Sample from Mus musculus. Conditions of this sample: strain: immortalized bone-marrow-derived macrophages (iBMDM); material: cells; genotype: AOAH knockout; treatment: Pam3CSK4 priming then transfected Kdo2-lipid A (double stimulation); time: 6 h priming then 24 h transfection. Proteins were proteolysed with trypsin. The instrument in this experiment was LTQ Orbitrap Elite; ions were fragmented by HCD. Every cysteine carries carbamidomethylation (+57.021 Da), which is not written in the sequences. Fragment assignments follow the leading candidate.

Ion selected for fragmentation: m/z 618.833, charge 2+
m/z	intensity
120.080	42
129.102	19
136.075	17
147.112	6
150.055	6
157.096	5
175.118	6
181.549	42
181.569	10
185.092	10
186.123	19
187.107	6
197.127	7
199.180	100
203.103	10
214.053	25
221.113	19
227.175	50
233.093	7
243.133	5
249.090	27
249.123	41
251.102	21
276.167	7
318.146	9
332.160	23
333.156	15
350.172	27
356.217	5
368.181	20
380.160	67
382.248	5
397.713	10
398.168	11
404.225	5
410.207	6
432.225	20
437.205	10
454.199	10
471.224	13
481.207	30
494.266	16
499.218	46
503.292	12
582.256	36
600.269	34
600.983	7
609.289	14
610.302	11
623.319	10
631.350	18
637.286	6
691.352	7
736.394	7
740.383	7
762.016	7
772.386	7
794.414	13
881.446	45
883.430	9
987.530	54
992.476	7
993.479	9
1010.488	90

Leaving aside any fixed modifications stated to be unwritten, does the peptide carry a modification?
The answer is no.

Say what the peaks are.
y1 175.118 | y2 276.167 | y4 503.292 | y5 631.350 | y6 794.414 | y6^2 397.713 | y7 881.446 | y8 1010.488 | b2 227.175 | b3 356.217 | y7-H2O^2 432.225 | y8-H2O 992.476 | a2 199.180 | imm(Y) 136.075

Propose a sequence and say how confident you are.
LIESYQNLTR (confidence 99%)